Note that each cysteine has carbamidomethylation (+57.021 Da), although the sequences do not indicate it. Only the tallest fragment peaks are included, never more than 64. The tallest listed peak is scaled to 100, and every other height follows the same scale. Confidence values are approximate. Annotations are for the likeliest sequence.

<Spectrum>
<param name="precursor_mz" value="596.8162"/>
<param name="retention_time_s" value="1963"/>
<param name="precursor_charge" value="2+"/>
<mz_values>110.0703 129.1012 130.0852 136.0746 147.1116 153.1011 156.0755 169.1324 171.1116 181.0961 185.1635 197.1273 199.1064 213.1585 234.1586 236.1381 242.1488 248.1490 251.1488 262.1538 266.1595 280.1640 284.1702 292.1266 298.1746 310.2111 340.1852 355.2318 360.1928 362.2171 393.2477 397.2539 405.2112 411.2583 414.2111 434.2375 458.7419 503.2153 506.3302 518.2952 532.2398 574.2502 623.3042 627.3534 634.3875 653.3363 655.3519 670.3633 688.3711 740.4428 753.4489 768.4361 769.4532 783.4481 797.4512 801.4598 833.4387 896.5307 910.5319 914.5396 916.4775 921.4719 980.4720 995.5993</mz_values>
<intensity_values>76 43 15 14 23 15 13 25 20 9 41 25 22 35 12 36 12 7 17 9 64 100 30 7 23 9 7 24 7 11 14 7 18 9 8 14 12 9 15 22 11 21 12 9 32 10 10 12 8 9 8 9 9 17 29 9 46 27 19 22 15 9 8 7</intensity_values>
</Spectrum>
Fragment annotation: 147.11 -> y1, 623.30 -> y5, 833.44 -> y7, 980.47 -> y8, 213.16 -> b2, 360.19 -> b3, 129.10 -> y1-18, 130.09 -> y1-17, 916.48 -> y8-64, 393.25 -> b4-64, 506.33 -> b5-64, 185.16 -> a2
Ranked matches:
1) LVM(+15.99)PLEM(+31.99)AIK	tentative

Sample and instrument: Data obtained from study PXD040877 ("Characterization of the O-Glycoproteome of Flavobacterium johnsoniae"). Sample: Flavobacterium johnsoniae UW101. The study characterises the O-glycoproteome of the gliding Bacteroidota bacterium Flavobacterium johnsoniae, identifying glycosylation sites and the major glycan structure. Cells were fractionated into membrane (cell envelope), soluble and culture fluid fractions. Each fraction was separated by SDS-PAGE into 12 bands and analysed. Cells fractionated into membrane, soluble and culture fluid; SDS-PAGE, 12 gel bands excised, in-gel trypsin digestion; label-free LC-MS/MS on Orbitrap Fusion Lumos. Proteins were digested with trypsin. Mass spectrometer used: Orbitrap Fusion Lumos.